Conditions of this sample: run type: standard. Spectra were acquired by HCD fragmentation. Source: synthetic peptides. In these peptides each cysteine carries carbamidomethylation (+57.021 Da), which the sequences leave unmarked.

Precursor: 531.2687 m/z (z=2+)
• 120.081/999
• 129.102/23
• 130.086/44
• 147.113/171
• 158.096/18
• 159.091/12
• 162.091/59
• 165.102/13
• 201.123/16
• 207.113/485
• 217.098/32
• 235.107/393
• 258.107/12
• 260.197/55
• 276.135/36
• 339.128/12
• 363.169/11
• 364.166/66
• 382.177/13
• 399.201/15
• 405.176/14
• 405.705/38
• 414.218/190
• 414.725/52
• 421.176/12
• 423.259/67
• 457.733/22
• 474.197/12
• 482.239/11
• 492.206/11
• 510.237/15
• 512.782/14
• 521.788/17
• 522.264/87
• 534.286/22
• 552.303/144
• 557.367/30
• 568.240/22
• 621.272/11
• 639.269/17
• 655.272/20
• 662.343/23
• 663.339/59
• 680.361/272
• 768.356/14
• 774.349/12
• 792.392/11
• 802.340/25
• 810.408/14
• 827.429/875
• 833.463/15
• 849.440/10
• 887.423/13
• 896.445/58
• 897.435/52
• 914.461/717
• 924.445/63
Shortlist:
  FSFQEYIK (very strong)
Modifications: none
Elemental formula: C52H72N10O14
Calculated mass: 1060.5229 Da
Mass error: -0.1 ppm
Bonds covered: 7 of 7
Observed mass: 1060.523 Da
Residues the ladder does not order: none
Explained peaks: immonium F 120.081 | y6 827.429 | y7 914.461 | a2 207.113 | b2 235.107 | y5 680.361 | y6++ 414.218 | y1 147.113 | y4 552.303 | p-H2O++ 522.264 | y3 423.259 | b3-H2O 364.166 | y5-NH3 663.339 | y7-H2O 896.445 | y2 260.197 | y7-NH3 897.435 | y1-NH3 130.086 | y6-NH3++ 405.705 | int(FQ) 276.135 | b2-H2O 217.098 | b6 802.340 | y1-H2O 129.102 | int(FQEY) 568.240 | y4-H2O 534.286 | y7++ 457.733 | b4 510.237 | y6-NH3 810.408 | int(FQE) 405.176 | b3 382.177 | int(QE) 258.107 | a6 774.349 | int(SFQ) 363.169 | b5-H2O 621.272 | int(SFQE) 492.206 | a4 482.239